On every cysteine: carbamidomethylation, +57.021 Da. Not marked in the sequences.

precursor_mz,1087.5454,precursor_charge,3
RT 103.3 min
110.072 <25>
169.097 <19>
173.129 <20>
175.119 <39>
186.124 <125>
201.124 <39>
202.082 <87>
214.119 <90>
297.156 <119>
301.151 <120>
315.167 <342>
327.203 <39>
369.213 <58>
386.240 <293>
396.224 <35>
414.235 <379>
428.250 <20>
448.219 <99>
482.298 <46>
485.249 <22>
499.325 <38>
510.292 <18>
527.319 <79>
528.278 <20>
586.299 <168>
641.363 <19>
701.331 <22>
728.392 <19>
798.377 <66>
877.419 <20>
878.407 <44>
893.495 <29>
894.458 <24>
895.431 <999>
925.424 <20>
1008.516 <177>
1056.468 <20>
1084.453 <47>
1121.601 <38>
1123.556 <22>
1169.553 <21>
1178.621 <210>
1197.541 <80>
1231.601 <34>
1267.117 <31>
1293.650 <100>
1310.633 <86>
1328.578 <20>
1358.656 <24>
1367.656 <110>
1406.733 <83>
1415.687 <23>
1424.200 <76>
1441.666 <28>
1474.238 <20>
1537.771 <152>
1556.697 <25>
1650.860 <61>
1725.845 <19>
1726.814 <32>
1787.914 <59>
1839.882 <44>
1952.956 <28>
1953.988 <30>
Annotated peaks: 175.119 is y_1; 485.249 is y_3; 586.299 is y_4; 701.331 is y_5; 798.377 is y_6; 895.431 is y_7; 448.219 is y_7^2; 1008.516 is y_8; 1121.601 is y_9; 1178.621 is y_10; 1293.650 is y_11; 1406.733 is y_12; 1537.771 is y_13; 1650.860 is y_14; 1787.914 is y_15; 894.458 is y_15^2; 1123.556 is y_19^2; 1231.601 is y_21^2; 1267.117 is y_22^2; 1310.633 is y_23^2; 1367.656 is y_24^2; 1424.200 is y_25^2; 201.124 is b_2; 315.167 is b_3; 414.235 is b_4; 527.319 is b_5; 641.363 is b_6; 728.392 is b_7; 877.419 is y_7-18; 878.407 is y_7-17; 1358.656 is y_24-18^2; 1415.687 is y_25-17^2; 297.156 is b_3-18; 396.224 is b_4-18; 510.292 is b_5-17; 173.129 is a_2; 386.240 is a_4; 499.325 is a_5; 186.124 is internal-NV-28; 202.082 is internal-SN; 214.119 is internal-NV; 301.151 is internal-SNV; 327.203 is internal-NVI; 110.072 is imm(H)
Peptide call: LSNVINSATDTEEVHIMLDGLLPPDTYFR (confident, 99%)
Modifications: none
Monoisotopic mass: 3259.6071 Da
Error: +2.2 ppm
Share of listed intensity explained: 88%
Bonds covered: 22 of 28
Organism: Homo sapiens
Stretches of unproven order: L1-S2, T9-D10, T11-V14, Y27-F28

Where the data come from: Species sampled: Homo sapiens. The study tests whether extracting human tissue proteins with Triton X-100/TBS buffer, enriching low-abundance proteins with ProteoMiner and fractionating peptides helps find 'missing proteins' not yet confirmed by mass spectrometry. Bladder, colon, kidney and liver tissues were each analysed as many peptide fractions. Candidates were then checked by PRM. Sample conditions: material: kidney tissue; method: LC-MS/MS, Q Exactive HF. Digestion of the proteins employed trypsin. The peptide ions were fragmented by HCD.